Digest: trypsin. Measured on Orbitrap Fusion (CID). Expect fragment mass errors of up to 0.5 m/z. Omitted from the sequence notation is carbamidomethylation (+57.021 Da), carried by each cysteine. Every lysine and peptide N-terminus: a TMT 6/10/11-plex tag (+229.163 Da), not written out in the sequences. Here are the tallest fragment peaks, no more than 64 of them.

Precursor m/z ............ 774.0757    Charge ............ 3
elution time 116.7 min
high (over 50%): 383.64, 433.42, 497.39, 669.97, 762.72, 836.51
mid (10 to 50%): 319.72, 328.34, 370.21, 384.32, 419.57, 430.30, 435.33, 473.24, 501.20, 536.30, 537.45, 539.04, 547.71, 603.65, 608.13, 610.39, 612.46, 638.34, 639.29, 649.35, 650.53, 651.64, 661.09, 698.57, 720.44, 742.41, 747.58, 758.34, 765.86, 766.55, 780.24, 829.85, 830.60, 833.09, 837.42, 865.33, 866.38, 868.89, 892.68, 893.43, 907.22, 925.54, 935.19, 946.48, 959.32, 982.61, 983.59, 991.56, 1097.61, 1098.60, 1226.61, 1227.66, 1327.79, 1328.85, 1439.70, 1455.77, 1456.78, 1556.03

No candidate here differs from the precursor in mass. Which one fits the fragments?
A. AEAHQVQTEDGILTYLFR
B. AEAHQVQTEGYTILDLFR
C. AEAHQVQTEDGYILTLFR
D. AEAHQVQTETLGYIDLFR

AEAHQVQTEDGYILTLFR, candidate C.

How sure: high
Interpreted peaks: b4++ 319.72, b5++ 383.64, b2 430.30, b6++ 433.42, y3 435.33, a3 473.24, b7++ 497.39, b3 501.20, y4 536.30, y4 13C 537.45, b8++ 547.71, a4 610.39, b9++ 612.46, b4 638.34, b4 13C 639.29, y5 649.35, b10++ 669.97, b11++ 698.57, b5 766.55, b12++ 780.24, y14-H2O++ 833.09, b13++ 836.51, b14++ 893.43, y7 925.54, y16++ 946.48, y8 982.61, y8 13C 983.59, y9 1097.61, y10 1226.61, y11 1327.79, y11 13C 1328.85, y12 1455.77